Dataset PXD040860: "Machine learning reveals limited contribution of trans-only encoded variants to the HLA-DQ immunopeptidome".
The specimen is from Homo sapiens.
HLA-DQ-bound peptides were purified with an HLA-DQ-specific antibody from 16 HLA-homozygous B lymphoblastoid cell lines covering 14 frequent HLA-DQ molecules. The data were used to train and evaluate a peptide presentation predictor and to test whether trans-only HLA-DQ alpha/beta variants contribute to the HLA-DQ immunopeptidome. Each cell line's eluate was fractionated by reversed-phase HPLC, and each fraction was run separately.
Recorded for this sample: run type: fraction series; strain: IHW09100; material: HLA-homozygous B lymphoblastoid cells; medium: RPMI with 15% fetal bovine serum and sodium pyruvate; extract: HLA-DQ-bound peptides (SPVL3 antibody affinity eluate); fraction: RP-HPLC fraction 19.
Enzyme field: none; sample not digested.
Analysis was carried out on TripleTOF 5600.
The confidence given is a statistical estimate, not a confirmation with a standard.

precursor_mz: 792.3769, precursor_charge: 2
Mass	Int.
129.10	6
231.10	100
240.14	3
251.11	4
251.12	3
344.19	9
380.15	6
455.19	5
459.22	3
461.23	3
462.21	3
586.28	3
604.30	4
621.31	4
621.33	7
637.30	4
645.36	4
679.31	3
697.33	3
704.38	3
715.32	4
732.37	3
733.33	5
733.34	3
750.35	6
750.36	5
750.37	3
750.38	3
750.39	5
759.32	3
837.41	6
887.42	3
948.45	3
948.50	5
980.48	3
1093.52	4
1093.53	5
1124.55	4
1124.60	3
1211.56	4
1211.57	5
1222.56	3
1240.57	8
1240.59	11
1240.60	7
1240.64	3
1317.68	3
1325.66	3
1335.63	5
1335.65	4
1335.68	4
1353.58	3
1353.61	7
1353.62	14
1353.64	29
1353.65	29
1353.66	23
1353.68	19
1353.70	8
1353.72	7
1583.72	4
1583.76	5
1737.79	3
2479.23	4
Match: AASSSSLEKSYELPD
Posterior probability: 90%
Molecular formula: C67H106N16O28 | Theoretical neutral mass: 1582.7362 Da | Mass error: +1.9 ppm | Explained intensity: 42% | Cleavages seen: 6 of 14 | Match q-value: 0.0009 | Measured neutral mass: 1582.739 Da | Order not shown by the fragments: A1-S6, K9-S10, Y11-E12, P14-D15
What each peak is: 231.10 [y2] | 344.19 [y3] | 980.48 [y8] | 1093.53 [y9] | 604.30 [b7] | 733.33 [b8] | 948.45 [b10] | 1240.57 [b12] | 1353.65 [b13] | 586.28 [b7-H2O] | 715.32 [b8-H2O] | 1093.52 [b11-H2O] | 1222.56 [b12-H2O] | 1335.65 [b13-H2O] | 1325.66 [a13] | 1583.76 [prec] | 380.15 [internal SYE]